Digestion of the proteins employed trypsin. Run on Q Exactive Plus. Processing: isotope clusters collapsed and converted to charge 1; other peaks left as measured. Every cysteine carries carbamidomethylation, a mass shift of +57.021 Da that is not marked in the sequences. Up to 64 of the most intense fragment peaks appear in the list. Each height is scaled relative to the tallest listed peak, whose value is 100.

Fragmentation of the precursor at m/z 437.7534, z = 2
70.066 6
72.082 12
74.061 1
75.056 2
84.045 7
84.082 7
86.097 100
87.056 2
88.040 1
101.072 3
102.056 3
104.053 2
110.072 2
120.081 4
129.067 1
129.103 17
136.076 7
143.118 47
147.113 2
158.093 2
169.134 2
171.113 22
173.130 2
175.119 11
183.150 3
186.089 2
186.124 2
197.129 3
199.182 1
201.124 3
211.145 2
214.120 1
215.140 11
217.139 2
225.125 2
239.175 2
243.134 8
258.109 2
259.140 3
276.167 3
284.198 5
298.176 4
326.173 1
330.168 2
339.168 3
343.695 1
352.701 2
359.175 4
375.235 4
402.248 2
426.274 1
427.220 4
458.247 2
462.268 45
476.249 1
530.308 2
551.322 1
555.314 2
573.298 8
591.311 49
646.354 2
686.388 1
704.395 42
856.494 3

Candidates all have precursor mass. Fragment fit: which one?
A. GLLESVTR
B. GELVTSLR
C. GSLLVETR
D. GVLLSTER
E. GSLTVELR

A; GLLESVTR. Looking at matched b and y ions, we get 9 for A, 2 for B, 2 for C, 1 for D and 1 for E.

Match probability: 99%
Peaks accounted for:
  86.097 imm L/I
  591.311 y5
  143.118 a2
  462.268 y4
  704.395 y6
  171.113 b2
  72.082 imm V
  215.140 int(LE-CO)
  175.119 y1
  573.298 y5-H2O
  243.134 int(LE)
  84.045 imm E-H2O
  284.198 b3
  375.235 y3
  276.167 y2
  259.140 y2-NH3
  102.056 imm E
  201.124 int(VT)
  352.701 y6(2+)
  158.093 y1-NH3
  173.130 int(VT-CO)
  330.168 int(LES)
  225.125 int(LE-H2O)
  343.695 y6-H2O(2+)
  74.061 imm T
  686.388 y6-H2O